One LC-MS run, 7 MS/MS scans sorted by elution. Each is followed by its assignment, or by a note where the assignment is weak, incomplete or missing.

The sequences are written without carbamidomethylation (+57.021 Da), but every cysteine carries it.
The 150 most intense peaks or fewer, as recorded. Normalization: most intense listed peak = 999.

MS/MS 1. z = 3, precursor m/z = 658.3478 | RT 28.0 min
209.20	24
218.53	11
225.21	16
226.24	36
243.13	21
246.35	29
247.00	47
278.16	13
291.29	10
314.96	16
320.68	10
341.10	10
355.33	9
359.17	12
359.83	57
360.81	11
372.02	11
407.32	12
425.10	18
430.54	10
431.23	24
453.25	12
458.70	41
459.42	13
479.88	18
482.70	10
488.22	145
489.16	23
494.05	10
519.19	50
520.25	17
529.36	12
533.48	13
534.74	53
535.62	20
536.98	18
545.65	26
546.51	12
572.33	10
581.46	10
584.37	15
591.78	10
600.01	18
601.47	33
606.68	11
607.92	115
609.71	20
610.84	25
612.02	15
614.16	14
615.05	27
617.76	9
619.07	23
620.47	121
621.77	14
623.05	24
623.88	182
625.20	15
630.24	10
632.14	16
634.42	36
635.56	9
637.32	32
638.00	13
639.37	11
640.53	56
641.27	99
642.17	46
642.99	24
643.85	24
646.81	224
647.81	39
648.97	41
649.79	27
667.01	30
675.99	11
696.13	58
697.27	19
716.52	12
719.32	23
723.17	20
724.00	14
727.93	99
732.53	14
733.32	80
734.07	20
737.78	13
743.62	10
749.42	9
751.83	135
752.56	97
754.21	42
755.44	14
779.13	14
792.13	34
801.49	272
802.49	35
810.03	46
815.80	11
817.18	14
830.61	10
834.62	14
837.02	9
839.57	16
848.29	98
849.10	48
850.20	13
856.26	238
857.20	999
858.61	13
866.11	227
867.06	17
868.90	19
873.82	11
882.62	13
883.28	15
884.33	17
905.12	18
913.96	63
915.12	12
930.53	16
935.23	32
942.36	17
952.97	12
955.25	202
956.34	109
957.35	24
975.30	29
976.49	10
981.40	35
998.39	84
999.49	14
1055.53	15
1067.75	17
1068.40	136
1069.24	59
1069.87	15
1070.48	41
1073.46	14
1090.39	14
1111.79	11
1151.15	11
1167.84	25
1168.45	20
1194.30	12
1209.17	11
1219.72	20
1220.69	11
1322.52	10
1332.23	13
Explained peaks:
ion	m/z
y4	519.19
y5	634.42
y6	733.32
y7^2	431.23
y8^2	488.22
y9^2	545.65
y10	1219.72
y11^2	667.01
y13^2	751.83
y14^2	801.49
y15^2	866.11
b2	243.13
b6	641.27
b9	998.39
b13^2	727.93
b15^2	848.29
b16^2	913.96
y15-H2O^2	857.20
y16^3 or b11^2	620.47
y4 M+1	520.25
y5 M+1	635.56
b6 M+1	642.17
b9 M+1	999.49
y10 M+1	1220.69
Peptide: NKT(fo)VGIIEDNKVDQIMK
P(correct): 90%
Runners-up: nothing close
Theoretical neutral mass: 1972.0299 Da
Precursor error: -4.2 ppm
Explained intensity: 43%
Measured neutral mass: 1972.022 Da

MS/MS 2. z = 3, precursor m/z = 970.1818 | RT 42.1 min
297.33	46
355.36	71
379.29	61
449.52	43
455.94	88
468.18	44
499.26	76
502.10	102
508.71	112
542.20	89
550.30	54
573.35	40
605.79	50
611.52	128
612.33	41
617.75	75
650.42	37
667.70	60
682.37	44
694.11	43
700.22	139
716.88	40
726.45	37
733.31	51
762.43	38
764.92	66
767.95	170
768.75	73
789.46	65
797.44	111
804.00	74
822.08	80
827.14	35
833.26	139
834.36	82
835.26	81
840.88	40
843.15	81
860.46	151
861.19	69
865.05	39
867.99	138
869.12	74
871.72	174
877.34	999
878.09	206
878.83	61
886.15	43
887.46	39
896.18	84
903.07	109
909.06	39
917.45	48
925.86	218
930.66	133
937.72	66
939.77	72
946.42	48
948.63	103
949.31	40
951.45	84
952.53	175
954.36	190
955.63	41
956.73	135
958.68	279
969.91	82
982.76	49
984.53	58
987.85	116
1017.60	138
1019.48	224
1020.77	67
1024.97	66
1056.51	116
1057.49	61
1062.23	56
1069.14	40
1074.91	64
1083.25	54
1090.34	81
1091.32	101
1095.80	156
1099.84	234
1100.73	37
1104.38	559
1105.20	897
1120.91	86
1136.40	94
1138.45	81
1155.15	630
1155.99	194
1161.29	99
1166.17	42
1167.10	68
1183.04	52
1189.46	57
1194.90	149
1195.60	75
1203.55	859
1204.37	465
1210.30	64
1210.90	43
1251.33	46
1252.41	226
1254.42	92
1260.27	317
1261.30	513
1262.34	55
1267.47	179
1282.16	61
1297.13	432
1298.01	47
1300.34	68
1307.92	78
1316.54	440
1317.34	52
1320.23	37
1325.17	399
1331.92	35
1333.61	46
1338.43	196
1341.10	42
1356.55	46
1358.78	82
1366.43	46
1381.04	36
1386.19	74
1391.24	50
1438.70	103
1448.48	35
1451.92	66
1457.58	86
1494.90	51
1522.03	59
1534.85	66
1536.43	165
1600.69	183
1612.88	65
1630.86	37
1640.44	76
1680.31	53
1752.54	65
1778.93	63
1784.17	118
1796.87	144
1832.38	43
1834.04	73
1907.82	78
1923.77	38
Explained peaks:
ion	m/z
y7	871.72
y9	1099.84
y15^2	877.34
y18^2	1020.77
y19^2	1056.51
y20^2	1104.38
y21^2	1155.15
y22^2	1203.55
b9	984.53
b14	1451.92
b19^2	1019.48
y16-H2O^2	925.86
y20-H2O^2	1095.80
b15-H2O	1534.85
b15-H2O^2	767.95
b24-H2O^2 or y24-H2O^2	1316.54
y24^2 or b24^2	1325.17
y9 M+1	1100.73
Peptide: MKQN(deam)PTPADGDPVVTEQDIQKIIEIK
P(correct): 55%
Runners-up: MKQNPTPADGDPVVTEQ(deam)DIQKIIEIK (25%); MKQNPTPADGDPVVTEQDIQKIIEIK via the M+1 peak (5%)
The 1 Da shift has two readings: isotope or deamidation.
Measured neutral mass: 2907.524 Da

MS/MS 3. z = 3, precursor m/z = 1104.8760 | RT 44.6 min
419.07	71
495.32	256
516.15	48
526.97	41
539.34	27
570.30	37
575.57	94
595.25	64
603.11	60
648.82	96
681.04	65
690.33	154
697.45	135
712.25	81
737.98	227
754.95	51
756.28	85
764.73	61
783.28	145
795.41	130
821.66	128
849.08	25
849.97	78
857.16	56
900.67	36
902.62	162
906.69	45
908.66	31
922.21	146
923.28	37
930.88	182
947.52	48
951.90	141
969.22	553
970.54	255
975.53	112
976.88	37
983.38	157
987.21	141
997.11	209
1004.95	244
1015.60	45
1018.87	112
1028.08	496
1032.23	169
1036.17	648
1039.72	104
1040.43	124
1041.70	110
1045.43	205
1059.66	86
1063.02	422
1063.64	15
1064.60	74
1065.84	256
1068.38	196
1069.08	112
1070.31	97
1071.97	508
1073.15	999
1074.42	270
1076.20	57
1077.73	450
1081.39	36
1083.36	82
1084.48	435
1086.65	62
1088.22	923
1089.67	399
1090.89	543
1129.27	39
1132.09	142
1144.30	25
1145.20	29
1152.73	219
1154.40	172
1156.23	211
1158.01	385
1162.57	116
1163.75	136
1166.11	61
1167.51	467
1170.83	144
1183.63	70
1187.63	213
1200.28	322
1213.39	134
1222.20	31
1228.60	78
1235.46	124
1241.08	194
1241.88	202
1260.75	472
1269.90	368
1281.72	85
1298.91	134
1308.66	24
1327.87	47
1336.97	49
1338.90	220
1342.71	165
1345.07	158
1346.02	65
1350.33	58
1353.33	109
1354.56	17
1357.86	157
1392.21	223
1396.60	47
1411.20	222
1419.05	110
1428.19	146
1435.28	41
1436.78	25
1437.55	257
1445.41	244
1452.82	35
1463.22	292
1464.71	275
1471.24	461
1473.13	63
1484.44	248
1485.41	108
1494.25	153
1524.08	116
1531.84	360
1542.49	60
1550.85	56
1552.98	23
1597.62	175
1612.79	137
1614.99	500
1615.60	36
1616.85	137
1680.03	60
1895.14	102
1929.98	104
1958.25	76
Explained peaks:
ion	m/z
y5	539.34
y7	756.28
y9	970.54
y10	1083.36
y16^2	849.08
y17^2	930.88
y18^2	987.21
y20^2	1073.15
y22^2	1158.01
y26^2	1345.07
y28^2	1437.55
y29^2	1494.25
y30^2	1550.85
b16	1616.85
b21^2	1071.97
b15-NH3	1436.78
b17-H2O^2	857.16
b21-H2O^2	1063.02
b26-H2O^2	1298.91
Peptide: VLINSPSSQ(deam)AGIGDLYNNNIASLTLGCGSYGR
P(correct): 20%
Runners-up: VLINSPSSQAGIGDLYNNN(deam)IASLTLGCGSYGR (15%); VLIN(deam)SPSSQAGIGDLYNNNIASLTLGCGSYGR (15%); VLINSPSSQAGIGDLYNN(deam)NIASLTLGCGSYGR (15%)
The peaks do not settle the modification site.
Measured neutral mass: 3311.606 Da

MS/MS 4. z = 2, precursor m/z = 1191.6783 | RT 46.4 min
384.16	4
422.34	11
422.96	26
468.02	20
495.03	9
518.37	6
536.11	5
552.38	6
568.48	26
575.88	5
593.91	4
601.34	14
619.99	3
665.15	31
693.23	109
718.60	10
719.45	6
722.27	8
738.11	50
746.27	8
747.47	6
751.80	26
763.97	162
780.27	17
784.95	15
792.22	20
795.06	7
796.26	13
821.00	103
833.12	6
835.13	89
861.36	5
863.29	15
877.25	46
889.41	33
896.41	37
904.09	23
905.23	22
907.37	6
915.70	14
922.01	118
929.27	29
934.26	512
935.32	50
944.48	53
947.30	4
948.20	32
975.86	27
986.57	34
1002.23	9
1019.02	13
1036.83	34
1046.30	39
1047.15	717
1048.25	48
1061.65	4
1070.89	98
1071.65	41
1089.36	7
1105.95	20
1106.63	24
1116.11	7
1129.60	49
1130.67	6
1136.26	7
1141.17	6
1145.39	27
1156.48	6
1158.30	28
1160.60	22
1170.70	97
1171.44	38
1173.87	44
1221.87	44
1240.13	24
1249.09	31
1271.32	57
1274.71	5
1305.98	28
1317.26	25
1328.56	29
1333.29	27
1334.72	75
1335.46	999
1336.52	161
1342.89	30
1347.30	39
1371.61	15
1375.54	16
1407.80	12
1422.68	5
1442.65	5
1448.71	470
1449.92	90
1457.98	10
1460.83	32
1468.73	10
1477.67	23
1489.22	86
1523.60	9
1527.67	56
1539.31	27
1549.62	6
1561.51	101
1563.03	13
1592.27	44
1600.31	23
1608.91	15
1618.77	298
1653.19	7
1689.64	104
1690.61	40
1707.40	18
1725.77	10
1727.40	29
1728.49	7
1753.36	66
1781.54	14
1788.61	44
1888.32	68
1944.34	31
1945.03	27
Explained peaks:
ion	m/z
y8	922.01
y12	1335.46
y13	1448.71
y14	1561.51
y15	1618.77
y16	1689.64
y17	1788.61
y18^2	944.48
y21^2	1070.89
b8	693.23
b9	763.97
b10	821.00
b11	934.26
b15-H2O	1328.56
a8	665.15
b11 M+1	935.32
y12 M+1	1336.52
y16 M+1	1690.61
Peptide: VAAPVGVVAGIIPTTNPTS(fo)TTIFK
P(correct): 30%
Runners-up: VAAPVGVVAGIIPTTNPT(fo)STTIFK (20%); VAAPVGVVAGIIPTTNPTSTT(fo)IFK (20%); VAAPVGVVAGIIPTTNPTST(fo)TIFK (20%)
The peaks do not settle the modification site.
Measured neutral mass: 2381.342 Da

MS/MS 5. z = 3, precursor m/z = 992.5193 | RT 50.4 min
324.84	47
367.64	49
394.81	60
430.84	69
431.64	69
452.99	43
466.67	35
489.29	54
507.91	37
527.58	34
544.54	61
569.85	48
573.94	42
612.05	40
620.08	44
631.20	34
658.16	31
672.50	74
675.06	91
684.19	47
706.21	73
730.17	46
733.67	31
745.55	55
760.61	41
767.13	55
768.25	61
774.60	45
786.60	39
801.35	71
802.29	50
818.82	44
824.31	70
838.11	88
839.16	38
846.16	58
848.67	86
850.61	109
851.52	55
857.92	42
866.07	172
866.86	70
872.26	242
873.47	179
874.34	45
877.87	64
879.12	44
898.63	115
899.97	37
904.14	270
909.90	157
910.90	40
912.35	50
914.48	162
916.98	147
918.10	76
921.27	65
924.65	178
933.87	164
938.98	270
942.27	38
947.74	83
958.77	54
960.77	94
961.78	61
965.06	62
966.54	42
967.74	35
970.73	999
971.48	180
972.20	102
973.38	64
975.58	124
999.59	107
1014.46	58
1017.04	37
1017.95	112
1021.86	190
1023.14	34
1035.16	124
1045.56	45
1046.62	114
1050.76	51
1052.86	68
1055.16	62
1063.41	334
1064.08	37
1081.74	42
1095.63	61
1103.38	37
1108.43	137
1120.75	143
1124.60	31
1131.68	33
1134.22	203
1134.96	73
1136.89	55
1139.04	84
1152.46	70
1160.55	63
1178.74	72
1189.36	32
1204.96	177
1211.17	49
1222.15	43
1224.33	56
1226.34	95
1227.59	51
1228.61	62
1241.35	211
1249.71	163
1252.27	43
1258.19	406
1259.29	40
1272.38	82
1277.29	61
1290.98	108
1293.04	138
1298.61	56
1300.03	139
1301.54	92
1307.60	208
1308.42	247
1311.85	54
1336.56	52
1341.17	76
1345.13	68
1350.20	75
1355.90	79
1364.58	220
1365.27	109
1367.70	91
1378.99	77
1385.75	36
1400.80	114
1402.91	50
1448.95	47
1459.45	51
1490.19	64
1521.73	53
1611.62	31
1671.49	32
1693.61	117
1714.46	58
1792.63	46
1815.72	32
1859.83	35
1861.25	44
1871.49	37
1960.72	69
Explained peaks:
ion	m/z
y5	672.50
y6	801.35
y7	914.48
y12^2	745.55
y18^2	1063.41
y19^2	1120.75
y21^2	1258.19
y22^2	1307.60
y22^3	872.26
y23^2	1364.58
y23^3	909.90
b10	1152.46
b22^2	1272.38
b24^3	933.87
b17-H2O^2	972.20
Peptide: VFIVCDDGM(ox)VKFGYVDVVIEQLKQR via the M+2 peak
P(correct): 95%
Runners-up: nothing close
Theoretical neutral mass: 2972.5140 Da
Explained intensity: 18%
Measured neutral mass: 2974.536 Da (M+2 peak)

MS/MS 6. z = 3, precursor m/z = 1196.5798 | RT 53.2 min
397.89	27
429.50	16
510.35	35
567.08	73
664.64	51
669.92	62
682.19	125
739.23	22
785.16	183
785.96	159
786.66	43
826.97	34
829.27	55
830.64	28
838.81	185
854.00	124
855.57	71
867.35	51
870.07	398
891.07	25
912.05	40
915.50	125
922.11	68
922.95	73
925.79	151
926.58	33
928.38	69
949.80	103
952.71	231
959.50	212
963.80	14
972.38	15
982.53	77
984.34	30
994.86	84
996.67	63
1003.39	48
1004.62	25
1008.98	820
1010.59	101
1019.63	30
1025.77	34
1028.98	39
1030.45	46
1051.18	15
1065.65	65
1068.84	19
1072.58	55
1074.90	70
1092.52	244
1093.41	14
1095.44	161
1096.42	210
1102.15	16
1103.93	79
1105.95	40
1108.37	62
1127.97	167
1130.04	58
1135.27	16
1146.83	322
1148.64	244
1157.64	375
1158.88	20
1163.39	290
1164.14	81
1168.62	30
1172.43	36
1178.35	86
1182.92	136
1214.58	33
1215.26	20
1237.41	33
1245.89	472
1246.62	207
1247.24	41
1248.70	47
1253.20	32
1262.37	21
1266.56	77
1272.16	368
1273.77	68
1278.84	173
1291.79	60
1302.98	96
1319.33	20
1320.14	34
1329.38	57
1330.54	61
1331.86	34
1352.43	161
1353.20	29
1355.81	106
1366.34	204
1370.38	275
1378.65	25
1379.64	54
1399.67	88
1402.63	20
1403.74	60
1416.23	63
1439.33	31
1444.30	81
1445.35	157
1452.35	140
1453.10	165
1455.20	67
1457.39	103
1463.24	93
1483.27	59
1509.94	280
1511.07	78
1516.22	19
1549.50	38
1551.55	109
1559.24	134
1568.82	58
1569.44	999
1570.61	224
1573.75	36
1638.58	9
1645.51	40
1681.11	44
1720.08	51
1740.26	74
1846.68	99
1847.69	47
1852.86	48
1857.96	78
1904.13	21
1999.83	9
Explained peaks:
ion	m/z
y4	567.08
y5	682.19
y6	829.27
y7	928.38
y10	1215.26
y11	1272.16
y14	1569.44
y14^2	785.16
y16^2	870.07
y17	1852.86
y20^2	1092.52
y23^2	1245.89
y24^2	1302.98
y26^2	1366.34
y27^2	1416.23
b3	397.89
b7	854.00
b10	1095.44
b15	1573.75
b16^2	867.35
b17	1846.68
b18^2	952.71
b19^2	1008.98
b22^2	1157.64
b24^2	1214.58
b25^2	1278.84
b26^2	1329.38
b28^2	1453.10
b29^2	1509.94
b30^2	1559.24
b32^2	1720.08
y14-H2O	1551.55
b22-H2O^2	1148.64
b27-H2O^2 or b27-NH3^2	1370.38
y14 M+1	1570.61
b17 M+1	1847.69
Peptide: HIFEEVVAGISGYGNCIGIPTVGGETVFDPCYK via the M+2 peak
P(correct): 99%
Runners-up: nothing close
Theoretical neutral mass: 3584.6956 Da
Explained intensity: 52%
Measured neutral mass: 3586.718 Da (M+2 peak)

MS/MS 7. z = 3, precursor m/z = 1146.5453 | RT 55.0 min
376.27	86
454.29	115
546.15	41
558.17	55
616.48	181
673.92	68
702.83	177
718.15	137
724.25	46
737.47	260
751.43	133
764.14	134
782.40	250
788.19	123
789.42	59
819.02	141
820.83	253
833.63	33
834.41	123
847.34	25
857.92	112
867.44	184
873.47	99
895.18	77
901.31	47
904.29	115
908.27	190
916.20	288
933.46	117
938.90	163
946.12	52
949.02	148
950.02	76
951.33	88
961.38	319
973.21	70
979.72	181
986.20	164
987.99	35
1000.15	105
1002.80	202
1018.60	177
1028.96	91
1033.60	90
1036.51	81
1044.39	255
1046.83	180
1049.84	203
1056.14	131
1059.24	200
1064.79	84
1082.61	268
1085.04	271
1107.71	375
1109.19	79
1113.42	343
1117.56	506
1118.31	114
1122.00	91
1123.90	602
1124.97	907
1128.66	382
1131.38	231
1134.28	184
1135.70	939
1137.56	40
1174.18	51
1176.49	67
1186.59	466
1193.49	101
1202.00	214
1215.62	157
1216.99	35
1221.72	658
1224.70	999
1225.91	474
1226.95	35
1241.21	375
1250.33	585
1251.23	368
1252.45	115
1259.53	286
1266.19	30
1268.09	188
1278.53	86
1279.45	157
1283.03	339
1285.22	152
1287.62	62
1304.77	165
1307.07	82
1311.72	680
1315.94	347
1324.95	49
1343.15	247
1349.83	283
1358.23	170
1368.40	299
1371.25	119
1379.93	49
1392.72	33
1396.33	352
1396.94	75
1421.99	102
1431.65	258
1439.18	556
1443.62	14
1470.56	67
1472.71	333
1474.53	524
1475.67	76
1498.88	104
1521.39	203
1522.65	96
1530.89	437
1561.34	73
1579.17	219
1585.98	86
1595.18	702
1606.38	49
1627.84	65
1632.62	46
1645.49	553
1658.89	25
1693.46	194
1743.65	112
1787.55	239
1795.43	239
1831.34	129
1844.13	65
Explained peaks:
ion	m/z
y3	376.27
y9	1064.79
y10	1193.49
y12	1349.83
y15^2	847.34
y18^2	1028.96
b7	916.20
b14	1743.65
b17^2	1044.39
b22^2	1324.95
b24^2	1439.18
b25^2	1474.53
b27^2	1595.18
b28^2	1645.49
b18-H2O^2	1085.04
b21-H2O^2	1259.53
b9-NH3 or b19-H2O^2	1113.42
Peptide: HFPSM(ox)NWLTSYSLYNTEVGEYLNNALQTK via the M+1 peak
P(correct): 95%
Runners-up: nothing close
Theoretical neutral mass: 3435.6082 Da
Explained intensity: 17%
Measured neutral mass: 3436.614 Da (M+1 peak)

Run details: Taxonomy: Trichococcus patagoniensis. Conditions of this sample: strain: DSM 18806T; material: cells; treatment: growth at 30 °C; extract: French press lysate, in-gel tryptic digest; fraction: gel slice a. The proteins had been digested by trypsin. Note that the data were acquired on LTQ Orbitrap with CID fragmentation. Fragments were measured at unit resolution, so match them within 0.5 m/z.